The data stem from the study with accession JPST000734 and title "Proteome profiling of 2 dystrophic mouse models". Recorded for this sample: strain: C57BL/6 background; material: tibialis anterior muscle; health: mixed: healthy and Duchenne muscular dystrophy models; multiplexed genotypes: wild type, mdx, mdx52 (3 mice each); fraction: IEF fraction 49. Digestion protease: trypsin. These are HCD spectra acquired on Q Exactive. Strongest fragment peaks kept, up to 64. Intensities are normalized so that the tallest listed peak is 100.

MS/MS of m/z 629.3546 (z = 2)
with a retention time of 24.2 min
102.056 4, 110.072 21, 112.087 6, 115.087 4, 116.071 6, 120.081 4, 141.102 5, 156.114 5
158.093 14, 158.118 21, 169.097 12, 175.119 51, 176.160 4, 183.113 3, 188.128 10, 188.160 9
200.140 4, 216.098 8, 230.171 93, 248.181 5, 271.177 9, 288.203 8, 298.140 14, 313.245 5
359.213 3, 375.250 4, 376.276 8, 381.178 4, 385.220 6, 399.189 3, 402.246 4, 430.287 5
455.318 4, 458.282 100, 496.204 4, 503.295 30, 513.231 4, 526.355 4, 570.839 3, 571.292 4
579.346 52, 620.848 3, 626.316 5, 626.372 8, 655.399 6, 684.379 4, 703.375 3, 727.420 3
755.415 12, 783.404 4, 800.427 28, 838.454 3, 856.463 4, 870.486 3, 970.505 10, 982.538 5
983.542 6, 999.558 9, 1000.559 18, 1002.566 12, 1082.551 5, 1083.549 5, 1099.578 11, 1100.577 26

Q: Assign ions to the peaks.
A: 102.056: Imm-E, 112.087: Imm-R-NH3, 158.093: y1-NH3+, 175.119: y1+, 230.171: whole tag, 271.177: y2-NH3+, 288.203: y2+, 298.140: PAE internal, 385.220: y3-NH3+, 399.189: PAET internal, 402.246: y3+, 430.287: a1+, 458.282: b1+, 503.295: y4+, 513.231: PAETN internal, 620.848: p-NH3++, 626.316: PAETNL internal, 626.372: b3+, 703.375: y6+, 727.420: a4+, 755.415: b4+, 783.404: y7-NH3+, 800.427: y7+, 838.454: b5-H2O+, 856.463: b5+, 970.505: b6+

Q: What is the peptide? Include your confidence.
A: (tmt)-K(succ)PAETNLR
ID confidence: high, 90%
Runners-up: none

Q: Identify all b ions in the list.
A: b1, b3, b4, b5 and b6.

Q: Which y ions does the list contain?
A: y1, y2, y3, y4, y6 and y7.